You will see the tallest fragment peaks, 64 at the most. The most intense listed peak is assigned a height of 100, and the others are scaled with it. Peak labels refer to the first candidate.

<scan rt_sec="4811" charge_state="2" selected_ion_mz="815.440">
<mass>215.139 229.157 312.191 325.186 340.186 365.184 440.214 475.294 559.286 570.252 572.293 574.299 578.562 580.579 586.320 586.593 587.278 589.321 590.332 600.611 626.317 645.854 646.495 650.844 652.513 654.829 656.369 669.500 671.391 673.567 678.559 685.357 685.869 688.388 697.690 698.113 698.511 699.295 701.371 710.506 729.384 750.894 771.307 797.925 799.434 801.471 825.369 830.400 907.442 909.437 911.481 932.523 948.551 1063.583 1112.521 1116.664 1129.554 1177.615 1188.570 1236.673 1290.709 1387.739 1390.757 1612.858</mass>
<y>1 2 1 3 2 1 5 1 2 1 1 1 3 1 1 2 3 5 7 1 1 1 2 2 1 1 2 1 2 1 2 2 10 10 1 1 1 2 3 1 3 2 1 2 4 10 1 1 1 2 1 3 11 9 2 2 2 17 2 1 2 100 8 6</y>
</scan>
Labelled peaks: a2 (215.14), a3 (312.19), int PIN (325.19), b3 (340.19), int PIND (440.21), y4 (475.29), y5-NH3 (572.29), int PINDF (587.28), y5 (589.32), y11++ (645.85), y12-NH3++ (685.87), y6 (688.39), y7 (801.47), y8 (948.55), y9 (1063.58), y10 (1177.62), y11 (1290.71), y12 (1387.74)
Putative peptide: EIPINDFLVNTNIK
Confidence: near certain
Modified residues: none; Theoretical neutral mass: 1628.8774 Da; Neutral mass: 1628.865 Da; Residues the ladder does not order: E1-I2, T11-K14

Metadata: Protein digestion was performed with trypsin. MS used: timsTOF Pro.